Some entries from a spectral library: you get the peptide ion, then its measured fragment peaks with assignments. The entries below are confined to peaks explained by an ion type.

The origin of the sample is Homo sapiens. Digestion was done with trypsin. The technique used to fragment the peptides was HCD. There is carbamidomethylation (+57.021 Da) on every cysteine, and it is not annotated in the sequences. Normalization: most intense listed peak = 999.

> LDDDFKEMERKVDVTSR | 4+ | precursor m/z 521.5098
peak(120.081, 439) imm(F);
peak(175.119, 220) y1;
peak(201.124, 314) a2;
peak(229.119, 198) b2;
peak(346.089, 336) DDD internal;
peak(363.200, 195) y3;
peak(462.268, 702) y4;
peak(480.783, 216) y8++;
peak(542.287, 428) y13+++;
peak(545.301, 81) y9++;
peak(577.295, 227) y5;
peak(580.631, 224) y14+++;
peak(610.825, 421) y10++;
peak(618.974, 295) y15+++;
peak(657.316, 669) y16+++;
peak(666.345, 212) y11-H2O++;
peak(675.346, 999) y11++;
peak(739.392, 625) y12++;
peak(812.931, 85) y13++;
peak(813.436, 161) y13++ isotope
Probability: 0.99

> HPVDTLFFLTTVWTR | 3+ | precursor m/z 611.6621
peak(120.081, 999) imm(F);
peak(173.129, 71) TV-CO internal;
peak(175.119, 98) y1;
peak(197.128, 46) PV internal;
peak(201.122, 38) TV internal;
peak(276.165, 58) y2;
peak(462.247, 526) y3;
peak(561.316, 310) y4;
peak(645.331, 53) b6-H2O;
peak(662.361, 402) y5;
peak(663.353, 347) b6;
peak(763.411, 705) y6;
peak(810.413, 527) b7;
peak(876.493, 179) y7;
peak(957.489, 371) b8
Probability: 0.99

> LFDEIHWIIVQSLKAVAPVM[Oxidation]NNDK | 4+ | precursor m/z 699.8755
peak(110.072, 173) imm(H);
peak(120.081, 922) imm(F);
peak(129.103, 675) y1-H2O;
peak(147.113, 170) y1;
peak(233.165, 999) a2;
peak(261.161, 111) b2;
peak(376.187, 112) b3;
peak(417.195, 364) y7++;
peak(490.226, 144) y4;
peak(495.225, 140) DEIH internal;
peak(573.261, 168) y5-CH4SO;
peak(637.260, 343) y5;
peak(701.879, 149) y13++;
peak(755.373, 136) b6;
peak(769.392, 146) y7-CH4SO;
peak(833.383, 828) y7;
peak(846.122, 383) y22+++;
peak(846.460, 764) y22+++ isotope;
peak(895.139, 543) y23+++;
peak(897.501, 152) b15++;
peak(904.435, 275) y8;
peak(941.464, 181) b7;
peak(947.045, 135) b16++;
peak(1003.491, 142) y9;
peak(1074.529, 348) y10;
peak(1167.624, 130) b9
Probability: 0.99

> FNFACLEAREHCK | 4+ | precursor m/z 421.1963
peak(120.081, 999) imm(F);
peak(129.103, 131) y1-H2O;
peak(130.087, 91) y1-NH3;
peak(133.043, 185) imm(C(cam));
peak(147.113, 120) y1;
peak(191.118, 54) FA-CO internal;
peak(215.140, 38) LE-CO internal;
peak(219.114, 31) FA internal;
peak(232.076, 26) AC internal;
peak(234.124, 106) a2;
peak(243.133, 23) LE internal;
peak(245.093, 97) b2-NH3;
peak(262.118, 419) b2;
peak(289.134, 40) y2-H2O;
peak(307.143, 233) y2;
peak(333.155, 34) NFA internal;
peak(400.696, 253) y6++;
peak(409.185, 196) b3;
peak(456.211, 163) y7-H2O++;
peak(463.195, 47) b4-NH3;
peak(465.215, 384) y7++;
peak(480.224, 90) b4;
peak(521.758, 349) y8++;
peak(601.774, 285) y9++;
peak(637.293, 205) y10++;
peak(800.380, 36) y6;
peak(929.431, 102) y7
Probability: 0.99